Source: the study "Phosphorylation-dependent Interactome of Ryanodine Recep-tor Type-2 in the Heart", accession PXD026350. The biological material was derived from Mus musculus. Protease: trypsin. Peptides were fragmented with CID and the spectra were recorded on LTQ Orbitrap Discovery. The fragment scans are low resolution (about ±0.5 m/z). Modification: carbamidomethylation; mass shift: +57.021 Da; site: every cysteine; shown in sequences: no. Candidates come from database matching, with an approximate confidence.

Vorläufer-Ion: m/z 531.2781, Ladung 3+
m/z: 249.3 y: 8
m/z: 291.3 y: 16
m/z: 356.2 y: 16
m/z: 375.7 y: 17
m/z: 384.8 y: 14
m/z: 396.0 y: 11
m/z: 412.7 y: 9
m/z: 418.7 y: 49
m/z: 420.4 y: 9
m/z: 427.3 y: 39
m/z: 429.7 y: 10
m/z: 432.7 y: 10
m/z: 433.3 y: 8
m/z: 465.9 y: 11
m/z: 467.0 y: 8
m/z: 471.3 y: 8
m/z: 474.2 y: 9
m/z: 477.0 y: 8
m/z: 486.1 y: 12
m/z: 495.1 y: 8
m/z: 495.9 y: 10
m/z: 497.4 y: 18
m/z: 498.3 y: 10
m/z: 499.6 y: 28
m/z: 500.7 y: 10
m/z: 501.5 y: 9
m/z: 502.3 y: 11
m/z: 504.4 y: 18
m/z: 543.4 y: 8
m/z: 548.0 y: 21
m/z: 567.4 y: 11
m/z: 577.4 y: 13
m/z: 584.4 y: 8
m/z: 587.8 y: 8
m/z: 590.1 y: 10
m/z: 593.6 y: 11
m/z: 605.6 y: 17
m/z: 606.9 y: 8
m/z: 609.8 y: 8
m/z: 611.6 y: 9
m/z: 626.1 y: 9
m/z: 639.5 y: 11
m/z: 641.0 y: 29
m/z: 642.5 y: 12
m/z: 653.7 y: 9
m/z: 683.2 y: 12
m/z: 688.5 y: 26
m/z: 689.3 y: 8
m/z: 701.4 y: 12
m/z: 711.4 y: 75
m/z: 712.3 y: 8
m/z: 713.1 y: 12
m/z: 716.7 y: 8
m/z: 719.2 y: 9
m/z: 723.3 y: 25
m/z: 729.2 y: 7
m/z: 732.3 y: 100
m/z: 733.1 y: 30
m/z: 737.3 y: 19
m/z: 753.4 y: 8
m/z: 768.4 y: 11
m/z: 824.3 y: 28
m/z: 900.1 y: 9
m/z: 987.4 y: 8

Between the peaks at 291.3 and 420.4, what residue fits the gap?
The spacing of 129.1 matches glutamate (E), whose residue mass is 129.0.

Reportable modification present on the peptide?
Negative.

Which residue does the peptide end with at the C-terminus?
K, that is, lysine.

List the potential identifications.
* KSGKGFYIYQEGSK 99%

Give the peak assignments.
mz,ion
291.3,y3
420.4,y4
711.4,y6
824.3,y7
412.7,y7²⁺
987.4,y8
732.3,y13²⁺
768.4,b7
384.8,b7²⁺
723.3,b13²⁺ or y13-H2O²⁺
712.3,y6+i